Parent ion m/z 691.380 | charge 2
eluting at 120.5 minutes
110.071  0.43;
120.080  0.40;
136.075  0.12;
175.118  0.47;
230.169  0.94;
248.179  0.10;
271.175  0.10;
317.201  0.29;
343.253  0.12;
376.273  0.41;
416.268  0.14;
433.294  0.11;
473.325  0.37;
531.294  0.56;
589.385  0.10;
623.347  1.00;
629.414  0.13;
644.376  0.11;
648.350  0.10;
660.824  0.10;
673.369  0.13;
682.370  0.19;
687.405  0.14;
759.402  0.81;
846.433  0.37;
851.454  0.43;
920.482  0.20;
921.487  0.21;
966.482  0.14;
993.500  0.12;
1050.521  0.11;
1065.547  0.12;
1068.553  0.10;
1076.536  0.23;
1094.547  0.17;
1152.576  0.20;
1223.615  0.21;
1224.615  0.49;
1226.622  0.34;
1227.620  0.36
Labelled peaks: y5 623.347; tag ion 230.169; b5 759.402; b3 531.294; y1 175.118; y7 851.454; imm F 120.080; b6 846.433; b1 317.201; b8-H2O 1076.536; parent-H2O 2+ 682.370; b8 1094.547; b2 416.268; y8 966.482; y9 1065.547; b7 993.500; b4 644.376; y2-NH3 271.175
Ranked matches:
1. (+229.16)-SVDLDSFTIR, 99%
Molecular formula: C58[13C]4H101N14[15N]O20
Bonds covered: 9 of 9
Protein match: CD2 associated protein (CD2AP, A0ABI7XTI8)
Location: 529-538

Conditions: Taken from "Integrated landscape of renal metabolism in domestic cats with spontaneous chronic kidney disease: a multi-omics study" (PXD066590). The sample derives from Felis catus. The sample: material: kidney cortex. Proteolytic enzyme: trypsin. For these measurements the instrument was Orbitrap Fusion Lumos.